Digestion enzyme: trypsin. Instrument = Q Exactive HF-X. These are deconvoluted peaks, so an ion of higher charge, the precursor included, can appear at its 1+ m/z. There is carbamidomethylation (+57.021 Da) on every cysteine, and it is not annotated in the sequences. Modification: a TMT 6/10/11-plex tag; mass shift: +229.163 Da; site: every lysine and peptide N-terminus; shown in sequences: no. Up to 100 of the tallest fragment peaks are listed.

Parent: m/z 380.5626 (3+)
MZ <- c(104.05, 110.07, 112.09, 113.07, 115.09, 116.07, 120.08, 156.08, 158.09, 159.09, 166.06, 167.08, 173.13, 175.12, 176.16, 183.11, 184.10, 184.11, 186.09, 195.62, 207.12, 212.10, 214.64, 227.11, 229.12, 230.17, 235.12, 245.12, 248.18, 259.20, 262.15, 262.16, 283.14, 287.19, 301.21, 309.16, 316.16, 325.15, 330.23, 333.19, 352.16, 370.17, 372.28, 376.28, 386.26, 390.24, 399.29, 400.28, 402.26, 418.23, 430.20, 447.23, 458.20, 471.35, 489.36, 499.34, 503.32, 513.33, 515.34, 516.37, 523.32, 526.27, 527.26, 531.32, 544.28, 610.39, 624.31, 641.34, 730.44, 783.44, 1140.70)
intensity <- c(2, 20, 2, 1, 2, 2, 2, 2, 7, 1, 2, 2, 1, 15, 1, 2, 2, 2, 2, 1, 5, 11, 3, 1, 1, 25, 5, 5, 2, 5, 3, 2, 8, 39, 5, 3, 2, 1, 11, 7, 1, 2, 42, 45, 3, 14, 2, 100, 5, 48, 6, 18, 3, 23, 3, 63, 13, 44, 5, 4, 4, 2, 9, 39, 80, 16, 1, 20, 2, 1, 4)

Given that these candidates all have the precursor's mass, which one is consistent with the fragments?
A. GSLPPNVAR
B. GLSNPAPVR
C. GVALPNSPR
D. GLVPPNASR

Answer: D
b and y ion matches: 2 for A, 3 for B, 3 for C and 9 for D.

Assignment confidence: confident, 99%
Interpreted peaks: b2 at 400.28 | y5 at 544.28 | b3 at 499.34 | a2 at 372.28 | b1 at 287.19 | whole tag at 230.17 | a3 at 471.35 | y6 at 641.34 | y4 at 447.23 | y1 at 175.12 | internal-PN at 212.10 | y5-NH3 at 527.26 | internal-PNA at 283.14 | y3 at 333.19 | y1-NH3 at 158.09 | y4-NH3 at 430.20 | y2-NH3 at 245.12 | a1 at 259.20 | y2 at 262.15 | internal-PPN at 309.16 | y3-NH3 at 316.16 | internal-PN-CO at 184.11 | internal-NA at 186.09 | y5-H2O at 526.27 | immonium R-NH3 at 112.09 | internal-PNAS at 370.17 | y6-NH3 at 624.31